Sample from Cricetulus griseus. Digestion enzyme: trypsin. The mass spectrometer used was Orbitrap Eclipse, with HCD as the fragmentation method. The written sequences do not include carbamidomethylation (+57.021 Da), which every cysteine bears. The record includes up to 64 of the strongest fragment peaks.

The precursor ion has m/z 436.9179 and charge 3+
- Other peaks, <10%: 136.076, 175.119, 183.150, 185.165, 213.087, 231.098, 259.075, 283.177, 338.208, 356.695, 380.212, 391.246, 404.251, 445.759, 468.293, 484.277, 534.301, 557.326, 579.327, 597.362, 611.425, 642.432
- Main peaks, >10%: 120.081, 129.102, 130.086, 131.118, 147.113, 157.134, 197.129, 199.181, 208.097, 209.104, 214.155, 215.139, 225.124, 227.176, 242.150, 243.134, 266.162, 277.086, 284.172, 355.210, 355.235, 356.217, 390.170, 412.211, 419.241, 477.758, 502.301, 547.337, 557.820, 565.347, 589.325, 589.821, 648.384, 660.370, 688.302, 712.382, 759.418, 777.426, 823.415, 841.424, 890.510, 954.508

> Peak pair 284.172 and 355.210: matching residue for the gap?
The interval measures 71.038 and matches alanine (A), residue mass 71.037.

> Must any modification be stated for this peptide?
Yes, oxidation on M6.

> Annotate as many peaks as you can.
147.113 (y1 +K) | 284.172 (y2 +H) | 355.210 (y3 +A) | 468.293 (y4 +L) | 565.347 (y5 +P) | 283.177 (y5++) | 712.382 (y6 +M[Oxidation]) | 356.695 (y6++) | 841.424 (y7 +E) | 954.508 (y8 +L) | 477.758 (y8++) | 534.301 (y9++ +I) | 242.150 (b2 +LQ) | 355.235 (b3 +I) | 597.362 (b5 +LE) | 129.102 (y1-H2O) | 130.086 (y1-NH3) | 266.162 (y2-H2O) | 648.384 (y6-CH4SO) | 777.426 (y7-CH4SO) | 823.415 (y7-H2O) | 412.211 (y7-H2O++) | 890.510 (y8-CH4SO) | 445.759 (y8-CH4SO++) | 502.301 (y9-CH4SO++) | 589.325 (y10-H2O++) | 589.821 (y10-NH3++) | 225.124 (b2-NH3) | 338.208 (b3-NH3) | 214.155 (a2) | 199.181 (internal IL-CO) | 209.104 (internal AH) | 215.139 (internal LE-CO) | 227.176 (internal IL) | 243.134 (internal LE) | 259.075 (internal EM[Oxidation]-H2O) | 277.086 (internal EM[Oxidation]) | 356.217 (internal ILE) | 390.170 (internal LEM[Oxidation]) | 419.241 (internal PLAH) | 484.277 (internal QILE)

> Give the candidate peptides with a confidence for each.
LQILEM[Oxidation]PLAHK (confidence 99%)

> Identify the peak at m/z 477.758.
m/z 477.758 is assigned as y8++, that is, the last 8 residues (LEMPLAHK), charge 2+.

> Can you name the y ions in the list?
y1, y2, y3, y4, y5, y6, y7, y8 and y9.

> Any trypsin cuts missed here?
No missed sites.